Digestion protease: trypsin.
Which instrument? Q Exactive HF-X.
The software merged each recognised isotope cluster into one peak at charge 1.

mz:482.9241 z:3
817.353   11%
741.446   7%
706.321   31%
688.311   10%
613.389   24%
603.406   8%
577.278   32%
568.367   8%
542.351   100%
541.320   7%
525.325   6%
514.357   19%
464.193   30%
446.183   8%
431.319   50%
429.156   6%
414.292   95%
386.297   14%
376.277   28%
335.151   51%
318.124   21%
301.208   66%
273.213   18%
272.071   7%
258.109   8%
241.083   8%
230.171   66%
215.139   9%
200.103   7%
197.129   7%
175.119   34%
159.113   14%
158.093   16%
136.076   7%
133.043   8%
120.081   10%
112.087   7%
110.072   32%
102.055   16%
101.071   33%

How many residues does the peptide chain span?
10 residues.

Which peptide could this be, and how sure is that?
  (tmt)-ALQAQEIEC(cam)R (very strong)

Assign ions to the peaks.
[(175.119, "y1 +R"), (335.151, "y2 +C(cam)"), (464.193, "y3 +E"), (577.278, "y4 +I"), (706.321, "y5 +E"), (301.208, "b1 +(tmt)-A"), (414.292, "b2 +L"), (542.351, "b3 +Q"), (613.389, "b4 +A"), (741.446, "b5 +Q"), (158.093, "y1-NH3"), (318.124, "y2-NH3"), (446.183, "y3-H2O"), (688.311, "y5-H2O"), (817.353, "y6-NH3"), (525.325, "b3-NH3"), (273.213, "a1"), (386.297, "a2"), (514.357, "a3"), (200.103, "int. QA"), (258.109, "int. QE"), (101.071, "immonium Q"), (102.055, "immonium E"), (112.087, "immonium R-NH3"), (133.043, "immonium C(cam)"), (230.171, "intact tag")]

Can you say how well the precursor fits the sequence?
m/z (calc) = 482.9239; error = +0.4 ppm.

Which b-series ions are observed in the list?
b1, b2, b3, b4 and b5.